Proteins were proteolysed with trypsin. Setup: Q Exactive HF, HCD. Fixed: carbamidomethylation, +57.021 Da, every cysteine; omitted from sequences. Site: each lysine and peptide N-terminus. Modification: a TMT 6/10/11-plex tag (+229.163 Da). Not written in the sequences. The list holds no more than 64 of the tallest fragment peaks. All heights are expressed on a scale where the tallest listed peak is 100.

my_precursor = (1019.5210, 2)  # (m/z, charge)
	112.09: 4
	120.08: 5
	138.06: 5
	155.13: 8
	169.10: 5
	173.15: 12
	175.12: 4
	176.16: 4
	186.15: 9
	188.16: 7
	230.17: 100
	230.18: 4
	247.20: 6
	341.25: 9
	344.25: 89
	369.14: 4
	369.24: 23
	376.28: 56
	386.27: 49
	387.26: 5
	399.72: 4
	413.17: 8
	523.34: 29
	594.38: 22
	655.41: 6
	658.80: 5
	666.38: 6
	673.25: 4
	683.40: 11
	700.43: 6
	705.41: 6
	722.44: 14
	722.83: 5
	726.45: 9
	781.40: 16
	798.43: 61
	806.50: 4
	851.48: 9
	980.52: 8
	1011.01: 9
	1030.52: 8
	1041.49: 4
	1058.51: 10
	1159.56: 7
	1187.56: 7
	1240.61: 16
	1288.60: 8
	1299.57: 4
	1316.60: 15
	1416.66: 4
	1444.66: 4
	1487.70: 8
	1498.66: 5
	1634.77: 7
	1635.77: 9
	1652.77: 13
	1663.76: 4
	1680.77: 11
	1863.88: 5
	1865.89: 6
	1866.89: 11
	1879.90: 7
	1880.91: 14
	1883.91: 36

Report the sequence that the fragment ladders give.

Charge 2+ and m/z 1019.5210 put the neutral mass of the precursor at 2037.027 Da.

y series | from C-terminus | start H2O + H+ (19.018):
y1 376.28: +357.26 = K(+229.16)
y2 523.34: +147.06 = F
y3 594.38: +71.04 = A
y4 722.44: +128.06 = Q
y5 851.48: +129.04 = E
y6 980.52: +129.04 = E
y8 1240.61: +260.09 = a gap, perhaps E + M
y? 1652.77: +412.16 = a gap, not read here
Step from the final y ion to the whole peptide (MH+): 385.26 = R with the terminal +229.16

b series, read from the N-terminus, beginning at a proton (1.007):
b1 386.27: +385.26 = R with the terminal +229.16
b? 683.40: +297.13 = a gap, not read here
b? 798.43: +115.03 = D
b? 1058.51: +260.08 = a gap, perhaps E + M
b? 1187.56: +129.05 = E
b? 1316.60: +129.04 = E
b? 1444.66: +128.06 = Q
From the last b ion to the whole peptide (MH+, less water): 575.36 = a gap, not read here

Sequence with mass gaps: R<gap 297.13>D<gap 260.08>EEQAFK.

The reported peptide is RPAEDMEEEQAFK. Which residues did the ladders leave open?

PAE weighs 297.132, for the gap of 297.13.
ME weighs 260.083, for the gap of 260.08.
Calculated mass 2037.024 Da; observed 2037.027 Da.

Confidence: high
What each peak is: 112.09 = imm(R-NH3); 120.08 = imm(F); 169.10 = int(PA); 230.17 = intact tag; 376.28 = y1; 386.27 = b1; 413.17 = int(PAED); 523.34 = y2; 594.38 = y3; 655.41 = a4; 658.80 = b9^2+; 666.38 = b4-NH3; 673.25 = int(PAEDME); 683.40 = b4; 705.41 = y4-NH3; 722.44 = y4; 722.83 = b10^2+; 781.40 = b5-NH3; 798.43 = b5; 851.48 = y5; 980.52 = y6; 1011.01 = p-NH3^2+; 1030.52 = a7; 1041.49 = b7-NH3; 1058.51 = b7; 1159.56 = a8; 1187.56 = b8; 1240.61 = y8; 1288.60 = a9; 1299.57 = b9-NH3; 1316.60 = b9; 1416.66 = a10; 1444.66 = b10; 1498.66 = b11-NH3; 1634.77 = y12-H2O; 1635.77 = y12-H2O isotope; 1652.77 = y12